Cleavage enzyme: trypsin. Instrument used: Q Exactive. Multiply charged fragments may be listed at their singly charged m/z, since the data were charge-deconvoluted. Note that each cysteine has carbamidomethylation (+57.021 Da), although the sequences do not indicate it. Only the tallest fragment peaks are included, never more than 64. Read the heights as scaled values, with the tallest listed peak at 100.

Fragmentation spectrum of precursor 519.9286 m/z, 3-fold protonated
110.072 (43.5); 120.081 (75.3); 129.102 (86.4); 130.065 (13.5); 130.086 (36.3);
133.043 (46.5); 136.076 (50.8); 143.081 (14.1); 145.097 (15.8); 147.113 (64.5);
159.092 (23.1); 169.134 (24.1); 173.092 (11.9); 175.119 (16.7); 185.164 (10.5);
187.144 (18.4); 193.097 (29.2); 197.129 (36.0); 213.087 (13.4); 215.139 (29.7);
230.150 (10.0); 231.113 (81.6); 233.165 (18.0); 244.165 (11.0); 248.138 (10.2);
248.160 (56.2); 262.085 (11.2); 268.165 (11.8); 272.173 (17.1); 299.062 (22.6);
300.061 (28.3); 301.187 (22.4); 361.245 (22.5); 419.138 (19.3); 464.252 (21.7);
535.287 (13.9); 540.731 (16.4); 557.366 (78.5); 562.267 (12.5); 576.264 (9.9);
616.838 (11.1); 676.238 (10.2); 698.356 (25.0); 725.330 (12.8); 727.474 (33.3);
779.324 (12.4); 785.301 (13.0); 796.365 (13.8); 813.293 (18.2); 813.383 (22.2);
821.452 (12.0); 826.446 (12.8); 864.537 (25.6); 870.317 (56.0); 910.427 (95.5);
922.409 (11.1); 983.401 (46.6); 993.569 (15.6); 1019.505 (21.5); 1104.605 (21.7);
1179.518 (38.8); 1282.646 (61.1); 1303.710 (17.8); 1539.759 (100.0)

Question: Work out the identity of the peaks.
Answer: {"y(1)+ +K": 147.11, "y(2)+ +T": 248.16, "y(3)+ +I": 361.25, "y(5)+ +PV": 557.37, "y(7)+ +GL": 727.47, "y(8)+ +H": 864.54, "y(9)+ +E": 993.57, "y(11)+ +CE": 1282.65, "y(1)-H2O+": 129.10, "y(1)-NH3+": 130.09, "y(2)-H2O+": 230.15, "y(10)-H2O+": 1104.61, "b(3)-NH3+": 419.14, "b(5)-H2O+": 676.24, "b(6)-H2O+": 813.29, "b(7)-H2O+": 870.32, "b(8)-H2O+": 983.40, "b(9)-H2O++": 540.73, "b(10)-H2O+": 1179.52, "a(2)+": 248.14, "int(PV-CO)": 169.13, "int(IT-CO)": 187.14, "int(PV)": 197.13, "int(IT)": 215.14, "int(GLP)": 268.17, "Imm-H": 110.07, "Imm-F": 120.08, "Imm-C(cam)": 133.04}

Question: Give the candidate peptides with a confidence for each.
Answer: {"QFCEEHGLPVITK": "99%"}

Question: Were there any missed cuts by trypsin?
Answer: No.

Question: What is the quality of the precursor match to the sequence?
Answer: A theoretical m/z of 519.9292 puts the error at -1.1 ppm.